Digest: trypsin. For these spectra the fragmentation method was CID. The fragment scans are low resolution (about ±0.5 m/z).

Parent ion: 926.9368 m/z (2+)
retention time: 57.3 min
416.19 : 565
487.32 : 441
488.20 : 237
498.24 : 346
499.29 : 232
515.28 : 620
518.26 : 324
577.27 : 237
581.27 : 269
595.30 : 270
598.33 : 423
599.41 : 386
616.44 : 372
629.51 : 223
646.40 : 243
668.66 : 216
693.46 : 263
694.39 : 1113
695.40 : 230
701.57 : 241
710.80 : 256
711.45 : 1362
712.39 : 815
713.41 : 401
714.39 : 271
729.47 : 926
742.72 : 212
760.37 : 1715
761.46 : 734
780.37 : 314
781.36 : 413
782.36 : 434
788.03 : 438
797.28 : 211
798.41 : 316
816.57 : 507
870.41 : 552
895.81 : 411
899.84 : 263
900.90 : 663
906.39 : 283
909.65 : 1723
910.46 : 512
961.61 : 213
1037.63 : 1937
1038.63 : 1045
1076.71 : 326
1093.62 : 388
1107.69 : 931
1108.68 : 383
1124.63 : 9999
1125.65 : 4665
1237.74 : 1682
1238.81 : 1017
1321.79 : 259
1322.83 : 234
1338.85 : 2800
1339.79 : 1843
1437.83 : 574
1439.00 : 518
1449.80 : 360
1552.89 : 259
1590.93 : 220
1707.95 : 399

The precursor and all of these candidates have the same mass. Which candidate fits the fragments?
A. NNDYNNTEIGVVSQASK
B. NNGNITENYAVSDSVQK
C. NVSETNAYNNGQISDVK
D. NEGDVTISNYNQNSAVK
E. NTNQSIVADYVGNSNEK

D, i.e. NEGDVTISNYNQNSAVK.

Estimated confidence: firm
What each peak is:
ion	m/z
y10	1124.63
y10 13C	1125.65
y12	1338.85
y9	1037.63
y12 13C	1339.79
y7	760.37
y11	1237.74
b7-H2O	711.45
y9 13C	1038.63
y11 13C	1238.81
y10-NH3	1107.69
b7	729.47
y7 13C	761.46
b5	515.28
y13	1437.83
b4	416.19
y13 13C	1439.00
b8	816.57
a5	487.32
b6-H2O	598.33
b10	1093.62
y10-NH3 13C	1108.68
b6	616.44
b13	1449.80
b5-NH3	498.24
y5	518.26
b8-H2O	798.41
y14	1552.89
y12-NH3	1321.79
y6	646.40
a7	701.57
y12-NH3 13C	1322.83
y6-NH3	629.51